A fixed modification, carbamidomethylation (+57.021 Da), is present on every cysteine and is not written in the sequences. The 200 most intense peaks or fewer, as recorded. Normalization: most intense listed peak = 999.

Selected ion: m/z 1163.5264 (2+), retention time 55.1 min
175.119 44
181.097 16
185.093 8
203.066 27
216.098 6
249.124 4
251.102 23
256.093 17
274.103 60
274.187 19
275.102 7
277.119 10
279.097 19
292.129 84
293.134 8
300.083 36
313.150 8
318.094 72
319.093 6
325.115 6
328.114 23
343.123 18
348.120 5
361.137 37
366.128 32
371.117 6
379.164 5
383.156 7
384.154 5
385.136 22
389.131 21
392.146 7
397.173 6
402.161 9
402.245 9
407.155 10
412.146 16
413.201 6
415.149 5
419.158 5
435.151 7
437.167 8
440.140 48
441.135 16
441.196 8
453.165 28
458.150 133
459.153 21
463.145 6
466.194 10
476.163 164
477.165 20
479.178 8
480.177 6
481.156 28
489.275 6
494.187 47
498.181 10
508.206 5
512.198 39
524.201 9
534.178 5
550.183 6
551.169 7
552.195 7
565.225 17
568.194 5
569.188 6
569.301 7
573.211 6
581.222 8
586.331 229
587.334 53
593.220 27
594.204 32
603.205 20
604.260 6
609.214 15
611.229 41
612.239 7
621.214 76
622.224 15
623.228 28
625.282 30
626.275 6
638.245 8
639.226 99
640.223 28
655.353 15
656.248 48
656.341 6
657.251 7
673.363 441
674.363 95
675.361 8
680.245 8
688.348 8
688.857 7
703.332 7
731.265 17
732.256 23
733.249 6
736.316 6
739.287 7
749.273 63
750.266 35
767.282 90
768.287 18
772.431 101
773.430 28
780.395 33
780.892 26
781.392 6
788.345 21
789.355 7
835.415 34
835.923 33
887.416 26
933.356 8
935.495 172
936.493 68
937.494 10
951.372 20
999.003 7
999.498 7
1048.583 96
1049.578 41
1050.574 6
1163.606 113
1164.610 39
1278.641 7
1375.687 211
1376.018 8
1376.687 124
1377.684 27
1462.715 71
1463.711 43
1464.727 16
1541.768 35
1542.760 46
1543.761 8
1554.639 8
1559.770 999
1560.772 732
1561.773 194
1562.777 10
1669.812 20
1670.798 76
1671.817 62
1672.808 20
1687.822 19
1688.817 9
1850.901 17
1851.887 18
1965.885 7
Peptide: SADSDYQPSPDDIYVSPSQVR
Confidence: 99%
Intensity explained: 84% | Bonds covered: 17 of 20 | Species: Myxococcus xanthus | Observed mass: 2325.038 Da | Residues whose order the peaks leave open: S1-D3
Assigned peaks:
  175.119 y1
  185.093 int PS
  203.066 int DS
  216.098 int SQ
  251.102 int DY-CO
  256.093 b3-H2O
  274.103 b3
  274.187 y2
  279.097 int DY
  292.129 int YQ
  293.134 int YQ isotope
  300.083 int DSD-H2O
  313.150 int QPS
  318.094 int DSD
  328.114 int PDD
  343.123 b4-H2O
  348.120 int SDY-H2O
  361.137 b4
  366.128 int SDY
  389.131 int ADSD
  397.173 int PSPD
  402.245 y3
  407.155 int DYQ
  415.149 int SPDD
  441.196 int PDDI
  458.150 b5-H2O
  459.153 b5-H2O isotope
  476.163 b5
  477.165 b5 isotope
  481.156 int DSDY
  489.275 y4
  494.187 int SDYQ
  512.198 int PSPDD
  569.301 y5-NH3
  586.331 y5
  587.334 y5 isotope
  604.260 int PDDIY
  611.229 a6
  621.214 b6-H2O
  625.282 int PSPDDI
  639.226 b6
  655.353 y6-H2O
  656.341 y6-NH3
  673.363 y6
  674.363 y6 isotope
  675.361 y6 2nd isotope
  688.348 y12++
  703.332 int PDDIYV
  739.287 a7
  749.273 b7-H2O
  767.282 b7
  768.287 b7 isotope
  772.431 y7
  773.430 y7 isotope
  780.395 y14++
  780.892 y14++ isotope
  781.392 y14++ 2nd isotope
  835.415 y15-H2O++
  835.923 y15-H2O++ isotope
  933.356 b9-H2O
  935.495 y8
  936.493 y8 isotope
  937.494 y8 2nd isotope
  951.372 b9
  1048.583 y9
  1049.578 y9 isotope
  1050.574 y9 2nd isotope
  1278.641 y11
  1375.687 y12
  1376.687 y12 isotope
  1377.684 y12 2nd isotope
  1462.715 y13
  1463.711 y13 isotope
  1464.727 y13 2nd isotope
  1541.768 y14-H2O
  1542.760 y14-H2O isotope
  1543.761 y14-H2O 2nd isotope
  1559.770 y14
  1560.772 y14 isotope
  1561.773 y14 2nd isotope
  1562.777 y14 3rd isotope
  1669.812 y15-H2O
  1670.798 y15-NH3
  1687.822 y15
  1688.817 y15 isotope
  1850.901 y16

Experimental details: Sample origin: Myxococcus xanthus DK 1622. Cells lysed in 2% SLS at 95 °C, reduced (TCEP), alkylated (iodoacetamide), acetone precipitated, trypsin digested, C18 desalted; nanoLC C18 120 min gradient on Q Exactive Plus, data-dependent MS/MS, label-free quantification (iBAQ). Peptides were produced with trypsin as the protease.